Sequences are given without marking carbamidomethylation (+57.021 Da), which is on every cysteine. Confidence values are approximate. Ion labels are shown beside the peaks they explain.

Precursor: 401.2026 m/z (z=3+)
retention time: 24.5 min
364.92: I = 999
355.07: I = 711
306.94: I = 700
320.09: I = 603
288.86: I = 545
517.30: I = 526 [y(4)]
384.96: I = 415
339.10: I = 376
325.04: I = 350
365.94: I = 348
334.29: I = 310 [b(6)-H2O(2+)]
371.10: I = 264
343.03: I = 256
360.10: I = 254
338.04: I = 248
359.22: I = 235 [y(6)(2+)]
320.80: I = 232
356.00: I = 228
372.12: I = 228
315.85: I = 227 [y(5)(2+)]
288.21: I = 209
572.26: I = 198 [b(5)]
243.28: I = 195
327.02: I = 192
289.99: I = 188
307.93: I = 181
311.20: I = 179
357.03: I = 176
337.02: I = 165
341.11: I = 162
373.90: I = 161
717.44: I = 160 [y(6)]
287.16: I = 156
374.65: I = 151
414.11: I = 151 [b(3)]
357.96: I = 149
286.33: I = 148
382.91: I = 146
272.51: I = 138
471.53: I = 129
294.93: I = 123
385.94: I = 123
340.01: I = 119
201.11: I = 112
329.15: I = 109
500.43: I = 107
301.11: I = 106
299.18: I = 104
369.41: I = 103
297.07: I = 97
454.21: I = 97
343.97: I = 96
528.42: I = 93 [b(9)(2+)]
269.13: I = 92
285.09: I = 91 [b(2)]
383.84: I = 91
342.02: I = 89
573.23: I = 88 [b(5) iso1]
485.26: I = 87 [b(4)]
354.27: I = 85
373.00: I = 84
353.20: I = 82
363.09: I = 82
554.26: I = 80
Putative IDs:
1. HM[+15.9949]EASLQELK (99%)
Formula: C50H84N14O18S
Theoretical neutral mass: 1200.5809 Da
Precursor error: +4.2 ppm
Cleavages seen: 6 of 9
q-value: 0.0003
Source protein: Insulin-like growth factor-binding protein 5 (IGFBP5, P24593)
Protein's organism: Homo sapiens
Observed mass: 1200.586 Da

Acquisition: This sample is of Homo sapiens origin. Sample details: strain: endometrial stromal cells from menstrual blood; material: conditioned medium (secretome); treatment: sublethal H2O2 oxidative stress (senescent); time: 7 days after oxidative stress; medium: serum-free DMEM/F12, 16 h conditioning. The protein sample was treated with trypsin for digestion. The instrument used was LTQ Orbitrap Velos. The fragment scans are low resolution (about ±0.5 m/z).